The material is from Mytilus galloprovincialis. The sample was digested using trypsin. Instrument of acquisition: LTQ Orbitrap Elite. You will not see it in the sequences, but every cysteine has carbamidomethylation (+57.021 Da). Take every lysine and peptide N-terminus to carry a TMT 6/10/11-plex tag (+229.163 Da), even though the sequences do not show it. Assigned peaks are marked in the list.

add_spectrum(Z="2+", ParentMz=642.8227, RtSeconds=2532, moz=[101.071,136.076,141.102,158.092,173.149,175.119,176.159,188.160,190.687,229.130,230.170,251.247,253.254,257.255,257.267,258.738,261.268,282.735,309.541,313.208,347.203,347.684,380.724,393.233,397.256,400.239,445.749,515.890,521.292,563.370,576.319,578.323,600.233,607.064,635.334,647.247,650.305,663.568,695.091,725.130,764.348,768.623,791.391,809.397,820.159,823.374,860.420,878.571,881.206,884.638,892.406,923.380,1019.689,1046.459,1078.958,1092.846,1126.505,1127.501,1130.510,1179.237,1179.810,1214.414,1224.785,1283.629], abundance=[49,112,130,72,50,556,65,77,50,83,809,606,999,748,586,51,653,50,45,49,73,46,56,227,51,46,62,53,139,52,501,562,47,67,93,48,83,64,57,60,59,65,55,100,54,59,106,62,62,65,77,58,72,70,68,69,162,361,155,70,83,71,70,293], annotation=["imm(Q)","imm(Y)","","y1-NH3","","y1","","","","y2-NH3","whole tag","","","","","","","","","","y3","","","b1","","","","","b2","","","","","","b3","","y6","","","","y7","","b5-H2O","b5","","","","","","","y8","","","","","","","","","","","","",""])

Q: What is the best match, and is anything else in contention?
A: {"YQNSSETAR": "near certain"}

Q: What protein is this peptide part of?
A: Vacuolar protein sorting-associated protein 45 (MGAL_10B030524, A0A8B6CSC2), residues 177 to 185.

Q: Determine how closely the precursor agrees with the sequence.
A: The expected m/z is 642.8227, making the error 0.0 ppm.